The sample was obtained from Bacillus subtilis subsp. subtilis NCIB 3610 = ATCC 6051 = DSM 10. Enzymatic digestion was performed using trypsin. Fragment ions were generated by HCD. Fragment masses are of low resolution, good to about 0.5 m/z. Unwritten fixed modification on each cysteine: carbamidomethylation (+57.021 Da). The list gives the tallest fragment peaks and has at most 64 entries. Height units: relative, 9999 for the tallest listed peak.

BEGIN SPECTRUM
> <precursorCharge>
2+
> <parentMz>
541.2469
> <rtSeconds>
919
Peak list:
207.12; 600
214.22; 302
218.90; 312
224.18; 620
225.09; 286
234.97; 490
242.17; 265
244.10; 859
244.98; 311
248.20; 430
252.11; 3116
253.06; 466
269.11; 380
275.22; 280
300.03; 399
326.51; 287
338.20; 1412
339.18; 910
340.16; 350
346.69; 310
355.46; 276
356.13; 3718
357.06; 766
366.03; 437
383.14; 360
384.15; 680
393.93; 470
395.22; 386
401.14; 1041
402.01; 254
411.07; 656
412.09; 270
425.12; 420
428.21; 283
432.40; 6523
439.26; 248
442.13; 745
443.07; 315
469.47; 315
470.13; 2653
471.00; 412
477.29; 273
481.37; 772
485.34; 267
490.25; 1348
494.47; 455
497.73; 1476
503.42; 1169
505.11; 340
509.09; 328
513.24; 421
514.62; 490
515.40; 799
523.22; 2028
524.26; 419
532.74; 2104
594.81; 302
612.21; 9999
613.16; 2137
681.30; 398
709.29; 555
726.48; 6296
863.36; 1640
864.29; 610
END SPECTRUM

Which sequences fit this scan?
1. SMHNPNPER: secure

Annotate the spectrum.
{"401.14": "y3+", "612.21": "y5+", "726.48": "y6+", "863.36": "y7+", "432.40": "y7++", "497.73": "y8++", "356.13": "b3+", "470.13": "b4+", "681.30": "b6+", "383.14": "y3-H2O+", "384.15": "y3-NH3+", "709.29": "y6-NH3+", "338.20": "b3-H2O+", "442.13": "a4+", "357.06": "b3+ isotope", "402.01": "y3+ isotope", "471.00": "b4+ isotope", "613.16": "y5+ isotope", "864.29": "y7+ isotope"}

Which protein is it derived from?
Cyclic-di-AMP phosphodiesterase PgpH (pgpH, P46344), residues 646 to 654.

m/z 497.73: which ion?
That peak, m/z 497.73, is y8++: the last 8 residues (MHNPNPER), charge 2+.

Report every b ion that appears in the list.
b3, b4 and b6.

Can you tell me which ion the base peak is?
m/z 612.21 = y5+; the last 5 residues (PNPER), charge 1+.